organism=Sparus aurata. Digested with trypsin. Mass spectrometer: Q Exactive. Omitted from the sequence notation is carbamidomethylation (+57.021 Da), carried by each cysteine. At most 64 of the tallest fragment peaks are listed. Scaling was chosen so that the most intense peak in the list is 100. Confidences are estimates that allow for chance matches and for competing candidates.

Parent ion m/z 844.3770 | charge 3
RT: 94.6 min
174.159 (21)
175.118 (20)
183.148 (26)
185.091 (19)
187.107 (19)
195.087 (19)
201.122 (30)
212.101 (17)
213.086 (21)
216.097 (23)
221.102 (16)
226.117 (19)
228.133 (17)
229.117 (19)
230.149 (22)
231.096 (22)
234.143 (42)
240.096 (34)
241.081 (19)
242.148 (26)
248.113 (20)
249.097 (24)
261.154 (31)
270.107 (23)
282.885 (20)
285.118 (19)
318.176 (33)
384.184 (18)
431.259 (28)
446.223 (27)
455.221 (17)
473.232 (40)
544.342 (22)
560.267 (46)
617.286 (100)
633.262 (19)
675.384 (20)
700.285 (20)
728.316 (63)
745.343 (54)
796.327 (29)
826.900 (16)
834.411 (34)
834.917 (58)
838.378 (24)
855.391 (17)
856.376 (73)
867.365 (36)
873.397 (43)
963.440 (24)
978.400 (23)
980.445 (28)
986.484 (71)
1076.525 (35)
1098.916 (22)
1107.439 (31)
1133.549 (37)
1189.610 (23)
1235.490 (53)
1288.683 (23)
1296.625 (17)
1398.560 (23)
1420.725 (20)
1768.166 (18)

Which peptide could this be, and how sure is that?
TKIDCDNMEQYFIQQGGGPDSK - very high

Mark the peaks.
185.091,internal PD-CO
201.122,internal ID-CO
212.101,internal GGP
213.086,internal PD
229.117,internal ID
230.149,b(2)
234.143,y(2)
242.148,internal IQ
270.107,internal GPD
446.223,y(4)
560.267,y(6)
617.286,y(7)
728.316,y(8)-NH3
745.343,y(8)
838.378,prec-H2O 3+
855.391,y(9)-H2O
856.376,y(9)-NH3
873.397,y(9)
978.400,b(8)
986.484,y(10)
1107.439,b(9)
1133.549,y(11)
1235.490,b(10)
1296.625,y(12)
1398.560,b(11)